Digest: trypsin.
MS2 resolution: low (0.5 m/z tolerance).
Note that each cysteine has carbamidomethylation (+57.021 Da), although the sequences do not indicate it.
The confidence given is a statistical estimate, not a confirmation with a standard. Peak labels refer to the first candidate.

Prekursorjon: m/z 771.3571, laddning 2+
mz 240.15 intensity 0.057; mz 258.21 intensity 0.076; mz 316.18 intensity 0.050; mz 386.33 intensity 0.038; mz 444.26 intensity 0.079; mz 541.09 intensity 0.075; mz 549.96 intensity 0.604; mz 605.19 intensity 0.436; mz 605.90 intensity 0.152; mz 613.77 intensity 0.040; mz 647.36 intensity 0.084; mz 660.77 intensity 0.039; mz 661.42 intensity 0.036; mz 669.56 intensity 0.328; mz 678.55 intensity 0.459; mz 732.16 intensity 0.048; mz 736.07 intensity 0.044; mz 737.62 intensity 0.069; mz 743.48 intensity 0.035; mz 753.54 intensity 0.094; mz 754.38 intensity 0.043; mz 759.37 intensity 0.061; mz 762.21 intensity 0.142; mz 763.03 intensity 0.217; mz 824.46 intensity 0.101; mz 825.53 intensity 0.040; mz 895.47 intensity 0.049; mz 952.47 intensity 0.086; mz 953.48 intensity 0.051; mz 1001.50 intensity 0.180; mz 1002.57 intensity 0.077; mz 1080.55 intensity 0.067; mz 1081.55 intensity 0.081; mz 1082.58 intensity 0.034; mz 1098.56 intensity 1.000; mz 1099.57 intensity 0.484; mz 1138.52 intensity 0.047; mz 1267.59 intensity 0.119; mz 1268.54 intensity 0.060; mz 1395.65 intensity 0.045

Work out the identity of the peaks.
647.36 → y5
1001.50 → y8 +PKE
1098.56 → y9 +P
549.96 → y9^2
613.77 → y10^2 +Q
678.55 → y11^2 +E
736.07 → y12^2 +D
316.18 → b3 +ADE
444.26 → b4 +Q
895.47 → b8
1138.52 → b10 +NE
1267.59 → b11 +E
1395.65 → b12 +Q
258.21 → y2-NH3
386.33 → y3-H2O
759.37 → y6-NH3
1080.55 → y9-H2O
1081.55 → y9-NH3
669.56 → y11-H2O^2
762.21 → parent-H2O^2
1002.57 → y8 13C
1082.58 → y9-NH3 13C
1099.57 → y9 13C
1268.54 → b11 13C

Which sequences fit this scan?
ADEQPPKENEEQK
Posterior probability: 0.99